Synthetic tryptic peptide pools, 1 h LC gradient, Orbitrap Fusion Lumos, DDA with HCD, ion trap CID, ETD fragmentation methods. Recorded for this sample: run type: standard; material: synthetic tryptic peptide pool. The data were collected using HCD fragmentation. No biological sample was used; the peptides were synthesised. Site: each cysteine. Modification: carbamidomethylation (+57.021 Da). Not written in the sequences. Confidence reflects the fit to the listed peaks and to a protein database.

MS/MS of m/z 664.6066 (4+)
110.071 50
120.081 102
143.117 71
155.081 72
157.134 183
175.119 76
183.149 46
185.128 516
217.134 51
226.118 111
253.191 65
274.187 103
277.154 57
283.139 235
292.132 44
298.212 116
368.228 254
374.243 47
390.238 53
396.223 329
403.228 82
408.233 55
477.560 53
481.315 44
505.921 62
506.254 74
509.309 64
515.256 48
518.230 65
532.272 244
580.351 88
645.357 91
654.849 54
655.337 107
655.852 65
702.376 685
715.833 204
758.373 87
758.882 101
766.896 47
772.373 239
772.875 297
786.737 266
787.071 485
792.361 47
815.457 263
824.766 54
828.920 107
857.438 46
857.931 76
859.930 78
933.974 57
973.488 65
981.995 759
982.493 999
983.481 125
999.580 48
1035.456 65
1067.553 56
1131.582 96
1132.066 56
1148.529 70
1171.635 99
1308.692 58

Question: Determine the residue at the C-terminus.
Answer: The residue is arginine (R).

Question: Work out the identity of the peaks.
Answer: {"175.12": "y1 +R", "274.19": "y2 +V", "403.23": "y3 +E", "532.27": "y4 +E", "645.36": "y5 +L", "702.38": "y6 +G", "815.46": "y7 +L", "408.23": "y7^2", "999.58": "y9 +AI", "1171.64": "y11 +GD", "1308.69": "y12 +H", "654.85": "y12^2", "766.90": "y14^2 +SH", "859.93": "y15^2 +W", "982.00": "y17^2 +PF", "786.74": "y22^3", "185.13": "b2 +LA", "298.21": "b3 +L", "580.35": "b7", "828.92": "b16^2", "758.37": "y14-NH3^2", "973.49": "y17-NH3^2", "157.13": "a2", "155.08": "int(PG)", "226.12": "int(PGA)", "283.14": "int(PGAG)", "396.22": "int(PGAGI)", "792.36": "int(PFWSHH)", "110.07": "immonium H", "120.08": "immonium F", "758.88": "y14-NH3^2 iso1", "787.07": "y22^3 iso1", "982.49": "y17^2 iso1"}

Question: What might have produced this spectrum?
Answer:
  LALPGAGIPFWSHHGDAILGLEEVR, probability 99%

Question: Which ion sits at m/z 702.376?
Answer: Assignment for m/z 702.376: y6, i.e. the last 6 residues (GLEEVR), charge 1+.

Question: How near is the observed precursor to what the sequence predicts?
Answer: m/z (calc) = 664.6065; error = +0.1 ppm.

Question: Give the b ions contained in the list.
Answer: b2, b3, b7 and b16.